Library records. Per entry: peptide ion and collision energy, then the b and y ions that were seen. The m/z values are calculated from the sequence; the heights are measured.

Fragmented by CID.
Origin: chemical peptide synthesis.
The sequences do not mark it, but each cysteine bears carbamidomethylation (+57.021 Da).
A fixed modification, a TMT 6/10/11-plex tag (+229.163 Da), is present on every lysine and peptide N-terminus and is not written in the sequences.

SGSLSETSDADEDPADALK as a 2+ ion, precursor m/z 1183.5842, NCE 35
843.514	100 y6
1523.655	87 b13
560.397	42 y3
1093.521	33 b9
1279.585	25 b11
1806.771	24 b16
1273.647	20 y10
1087.583	18 y8
790.414	9 b6
376.276	8 y1
1388.674	8 y11
1408.628	8 b12
958.541	7 y7
1576.754	7 y13
489.360	6 y2
661.372	5 b5
978.494	5 b8
1164.558	5 b10
1475.706	5 y12
461.256	4 b3
675.424	4 y4
891.462	4 b7
1202.610	4 y9
574.340	3 b4
1691.745	3 b15
1792.829	3 y15
1990.893	3 b18
788.881	2 y13++
996.976	2 y17++
1877.809	2 b17
1705.797	1 y14

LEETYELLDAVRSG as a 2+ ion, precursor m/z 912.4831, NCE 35
1335.688	100 b9
489.278	99 y5
994.493	77 b6
831.451	63 b12++
830.473	40 y8
1107.577	40 b7
1223.627	30 y11
601.339	28 b3
472.297	27 b2
865.450	27 b5
1481.712	27 y13
702.387	24 b4
1352.669	24 y12
1220.661	21 b8
1122.579	19 y10
874.967	17 b13++
343.254	14 b1
959.516	12 y9
717.389	11 y7
1406.725	11 b10
604.305	10 y6
1505.794	5 b11
319.172	3 y3
418.241	3 y4

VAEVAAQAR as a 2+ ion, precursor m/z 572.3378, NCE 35
815.437	100 y8
699.424	84 b5
529.318	62 b3
615.357	52 y6
329.239	45 b1
628.387	39 b4
770.461	36 b6
898.520	30 b7
969.557	26 b8
744.400	25 y7
400.276	23 b2
516.289	21 y5
175.119	12 y1
445.252	10 y4
374.215	4 y3
246.156	3 y2
372.704	3 y7++

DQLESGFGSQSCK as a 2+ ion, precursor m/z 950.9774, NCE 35
1186.572	100 y9
715.382	77 b4
895.451	64 y6
1099.540	53 y8
1315.615	41 y10
1006.504	35 b7
473.256	33 b2
802.414	32 b5
345.197	29 b1
623.338	27 y3
859.436	27 b6
586.340	26 b3
1042.519	23 y7
1278.616	22 b10
1556.758	22 y12
1428.699	20 y11
1063.526	19 b8
536.306	18 y2
838.429	18 y5
1150.558	16 b9
751.397	13 y4
1525.679	10 b12
376.276	8 y1
1365.648	8 b11

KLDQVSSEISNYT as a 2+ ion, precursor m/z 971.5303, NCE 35
912.001	100 b12++
830.470	79 b11++
673.390	62 b8++
729.932	53 b9++
815.539	43 b3
773.448	28 b10++
1042.666	14 b5
1129.698	9 b6
1345.773	9 b8
608.869	7 b7++
813.362	7 y7
943.598	7 b4
1458.857	7 b9
565.353	5 b6++
587.428	5 b1
597.288	3 y5
700.512	3 b2
1127.521	3 y10
1216.730	3 b7
900.395	2 y8
999.463	2 y9
1545.889	2 b10